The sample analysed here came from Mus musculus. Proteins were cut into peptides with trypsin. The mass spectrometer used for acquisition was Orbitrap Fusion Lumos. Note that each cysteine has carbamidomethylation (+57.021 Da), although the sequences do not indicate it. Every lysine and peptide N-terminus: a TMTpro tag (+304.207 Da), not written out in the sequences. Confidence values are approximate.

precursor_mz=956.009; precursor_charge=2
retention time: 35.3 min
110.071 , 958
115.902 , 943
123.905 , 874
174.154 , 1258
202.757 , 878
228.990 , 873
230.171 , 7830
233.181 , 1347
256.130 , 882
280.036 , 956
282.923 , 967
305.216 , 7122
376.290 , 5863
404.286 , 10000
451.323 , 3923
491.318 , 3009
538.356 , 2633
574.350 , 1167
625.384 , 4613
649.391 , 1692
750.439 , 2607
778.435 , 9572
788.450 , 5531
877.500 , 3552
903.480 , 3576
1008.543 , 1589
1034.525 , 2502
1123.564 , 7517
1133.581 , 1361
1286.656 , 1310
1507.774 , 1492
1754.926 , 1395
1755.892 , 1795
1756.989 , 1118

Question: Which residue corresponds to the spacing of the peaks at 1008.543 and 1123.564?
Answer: The spacing of 115.021 matches aspartate (D), whose residue mass is 115.027.

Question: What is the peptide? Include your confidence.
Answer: VSTGEVMDYSSK
Reliability: almost certain

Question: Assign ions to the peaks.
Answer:
b1: 404.286
b5: 778.435
b8: 1123.564
cleaved tag: 305.216
a1: 376.290
y4: 788.450
y3: 625.384
y1: 451.323
y5: 903.480
b6: 877.500
b2: 491.318
y2: 538.356
a5: 750.439
y6: 1034.525
b4: 649.391
b7: 1008.543
y7: 1133.581
b9: 1286.656
b3-18: 574.350

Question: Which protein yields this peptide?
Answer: Protein piccolo (Pclo, Q9QYX7), residues 2959 to 2970.

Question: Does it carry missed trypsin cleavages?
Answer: Zero.

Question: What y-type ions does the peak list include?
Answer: y1, y2, y3, y4, y5, y6 and y7.